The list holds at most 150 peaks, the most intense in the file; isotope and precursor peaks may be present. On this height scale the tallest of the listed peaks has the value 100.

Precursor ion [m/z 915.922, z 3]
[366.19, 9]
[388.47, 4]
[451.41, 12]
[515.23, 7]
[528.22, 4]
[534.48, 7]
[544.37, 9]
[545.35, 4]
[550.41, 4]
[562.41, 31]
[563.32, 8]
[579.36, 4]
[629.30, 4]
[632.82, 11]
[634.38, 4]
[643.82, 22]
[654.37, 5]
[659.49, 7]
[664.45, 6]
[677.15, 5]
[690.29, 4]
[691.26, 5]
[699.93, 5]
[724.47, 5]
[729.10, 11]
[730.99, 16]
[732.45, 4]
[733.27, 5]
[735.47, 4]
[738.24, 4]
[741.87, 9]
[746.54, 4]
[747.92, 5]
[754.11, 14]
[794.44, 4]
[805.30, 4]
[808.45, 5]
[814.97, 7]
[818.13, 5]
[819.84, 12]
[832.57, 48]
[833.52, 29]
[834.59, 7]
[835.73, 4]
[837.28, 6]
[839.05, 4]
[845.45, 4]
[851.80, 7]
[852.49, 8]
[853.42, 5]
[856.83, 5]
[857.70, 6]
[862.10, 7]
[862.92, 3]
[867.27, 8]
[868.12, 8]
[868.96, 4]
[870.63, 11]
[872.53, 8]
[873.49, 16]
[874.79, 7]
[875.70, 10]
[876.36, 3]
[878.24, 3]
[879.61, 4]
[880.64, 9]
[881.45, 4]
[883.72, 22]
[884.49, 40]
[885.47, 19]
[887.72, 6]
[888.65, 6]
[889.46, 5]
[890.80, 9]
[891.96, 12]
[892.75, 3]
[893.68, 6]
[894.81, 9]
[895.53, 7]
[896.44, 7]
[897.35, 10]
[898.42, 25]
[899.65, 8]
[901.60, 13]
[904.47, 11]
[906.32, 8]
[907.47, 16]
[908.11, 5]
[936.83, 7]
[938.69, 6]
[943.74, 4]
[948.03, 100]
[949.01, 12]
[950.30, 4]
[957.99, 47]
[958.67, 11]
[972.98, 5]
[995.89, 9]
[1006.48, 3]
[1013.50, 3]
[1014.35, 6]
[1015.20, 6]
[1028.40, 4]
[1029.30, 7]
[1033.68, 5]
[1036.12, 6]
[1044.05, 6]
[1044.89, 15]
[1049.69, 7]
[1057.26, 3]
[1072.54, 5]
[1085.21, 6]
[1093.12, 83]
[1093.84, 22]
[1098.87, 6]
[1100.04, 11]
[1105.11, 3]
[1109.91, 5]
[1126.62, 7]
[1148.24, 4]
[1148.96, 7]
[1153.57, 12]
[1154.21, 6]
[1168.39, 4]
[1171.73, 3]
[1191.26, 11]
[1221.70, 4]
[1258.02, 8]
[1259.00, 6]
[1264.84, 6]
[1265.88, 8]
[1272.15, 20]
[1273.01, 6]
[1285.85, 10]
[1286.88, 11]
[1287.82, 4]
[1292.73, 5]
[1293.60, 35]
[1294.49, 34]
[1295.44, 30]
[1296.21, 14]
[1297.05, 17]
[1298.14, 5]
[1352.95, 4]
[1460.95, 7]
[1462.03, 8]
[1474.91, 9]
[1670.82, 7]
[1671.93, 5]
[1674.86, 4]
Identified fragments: y12++ (1093.12); y5 (832.57); b9++ (957.99); b2 (562.41); y5 13C (833.52); b6++ (643.82); y8++ (730.99); y1 (451.41); y6++ or b9-H2O+++ (632.82); y12+++ (729.10); b6 (1285.85); b2-H2O (544.37); b8++ (741.87); y10++ (995.89); b2 13C (563.32); b3 (659.49); y8 (1460.95); y6 (1264.84); y2 (550.41); y4 (735.47)
Proposed peptides:
#1 (ac)-SK(tmtpro)PPPK(tmtpro)PVK(tmtpro)PGQVK(tmtpro) [0.99]
Modified residues: acetylation on the N-terminus, a TMTpro tag on K2, a TMTpro tag on K6, a TMTpro tag on K9 and a TMTpro tag on K14
Share of listed intensity explained: 25%
Backbone bonds with an ion: 9 of 13
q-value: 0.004
Protein: Osteoclast-stimulating factor 1 (Ostf1, Q6P686)
Location: 2-15
Measured neutral mass: 2744.744 Da
Order not shown by the fragments: S1-K2, P5-K6, P7-V8, G11-Q12

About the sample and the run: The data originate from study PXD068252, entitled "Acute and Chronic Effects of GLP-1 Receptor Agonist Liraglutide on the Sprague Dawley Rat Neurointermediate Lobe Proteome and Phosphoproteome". Sample from Rattus norvegicus. The sample: material: neurointermediate lobe of pituitary; strain: Sprague Dawley; fraction: 10. Protein digestion was performed with trypsin. Tandem mass spectra were obtained on Orbitrap Fusion Lumos by means of CID fragmentation. Fragment m/z values are accurate only to about 0.5.